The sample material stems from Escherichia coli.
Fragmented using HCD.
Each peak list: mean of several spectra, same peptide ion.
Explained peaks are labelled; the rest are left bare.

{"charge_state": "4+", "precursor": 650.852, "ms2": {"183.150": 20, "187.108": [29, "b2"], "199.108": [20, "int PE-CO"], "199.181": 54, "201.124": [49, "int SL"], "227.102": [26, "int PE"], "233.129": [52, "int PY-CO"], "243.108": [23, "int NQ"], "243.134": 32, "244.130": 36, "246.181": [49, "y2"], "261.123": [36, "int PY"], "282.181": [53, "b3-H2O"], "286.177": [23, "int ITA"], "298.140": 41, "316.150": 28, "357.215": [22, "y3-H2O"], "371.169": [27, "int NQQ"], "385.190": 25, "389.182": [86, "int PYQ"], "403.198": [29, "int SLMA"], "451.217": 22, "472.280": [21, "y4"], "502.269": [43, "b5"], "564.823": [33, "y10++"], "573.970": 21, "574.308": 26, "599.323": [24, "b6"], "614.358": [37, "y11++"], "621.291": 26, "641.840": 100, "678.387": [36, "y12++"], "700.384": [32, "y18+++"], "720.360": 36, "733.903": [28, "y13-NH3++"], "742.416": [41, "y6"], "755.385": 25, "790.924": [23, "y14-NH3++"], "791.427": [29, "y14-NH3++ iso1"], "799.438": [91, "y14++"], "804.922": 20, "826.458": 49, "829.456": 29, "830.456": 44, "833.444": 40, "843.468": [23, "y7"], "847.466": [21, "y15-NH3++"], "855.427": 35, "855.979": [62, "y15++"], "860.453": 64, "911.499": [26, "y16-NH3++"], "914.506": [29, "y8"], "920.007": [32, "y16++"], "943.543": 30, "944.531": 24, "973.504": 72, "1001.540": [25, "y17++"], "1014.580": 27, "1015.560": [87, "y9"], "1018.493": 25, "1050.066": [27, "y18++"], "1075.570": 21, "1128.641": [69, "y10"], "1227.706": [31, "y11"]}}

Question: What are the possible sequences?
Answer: VSLMAPYQINQQVITATRNPEVK
Reliability: 99%

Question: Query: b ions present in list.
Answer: b2, b5 and b6.

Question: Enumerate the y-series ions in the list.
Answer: y2, y4, y6, y7, y8, y9, y10, y11, y12, y14, y15, y16, y17 and y18.

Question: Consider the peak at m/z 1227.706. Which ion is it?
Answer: You are looking at y11 at m/z 1227.706, which corresponds to the last 11 residues (VITATRNPEVK), charge 1+.